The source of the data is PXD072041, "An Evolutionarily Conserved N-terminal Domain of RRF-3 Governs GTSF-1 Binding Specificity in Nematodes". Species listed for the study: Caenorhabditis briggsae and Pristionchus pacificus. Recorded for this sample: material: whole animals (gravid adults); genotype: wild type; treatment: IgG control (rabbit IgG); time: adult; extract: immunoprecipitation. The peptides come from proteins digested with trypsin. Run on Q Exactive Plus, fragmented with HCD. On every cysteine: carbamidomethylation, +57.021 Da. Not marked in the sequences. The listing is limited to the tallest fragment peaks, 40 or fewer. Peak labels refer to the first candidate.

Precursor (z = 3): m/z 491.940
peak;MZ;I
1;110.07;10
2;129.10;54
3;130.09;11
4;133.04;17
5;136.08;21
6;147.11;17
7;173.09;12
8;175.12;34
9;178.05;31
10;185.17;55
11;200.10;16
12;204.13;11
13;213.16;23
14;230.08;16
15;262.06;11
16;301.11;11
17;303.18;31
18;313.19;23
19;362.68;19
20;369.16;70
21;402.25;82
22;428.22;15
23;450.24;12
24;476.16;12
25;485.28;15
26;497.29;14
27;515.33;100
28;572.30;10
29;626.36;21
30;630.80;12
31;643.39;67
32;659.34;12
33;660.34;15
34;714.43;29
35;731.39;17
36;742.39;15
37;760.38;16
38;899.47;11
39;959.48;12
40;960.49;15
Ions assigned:
ion	m/z
y(4)	515.33
y(3)	402.25
y(5)	643.39
y(1)	175.12
y(2)	303.18
y(6)	714.43
y(5)-NH3	626.36
AQ internal	200.10
b(8)	760.38
b(5)	485.28
b(10)	959.48
TA internal	173.09
b(7)	659.34
b(6)	572.30
Top hit: AKDVASSTAQLVQR
Estimated probability: 0.98
Also possible: none in contention
Share of listed intensity explained: 46%; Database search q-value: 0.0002; From protein: FERM domain containing protein (WBGene00099205, A0A2A6BVE8); Protein positions: 708-721; Neutral mass: 1472.798 Da
Probably mixed in: VLDNATQAYGHVGK/3 at m/z 491.59, with y(1) 147.11, y(2) 204.13, b(2) 213.16, y(5) 497.29, y(6) 660.34, y(7) 731.39, y(9) 960.49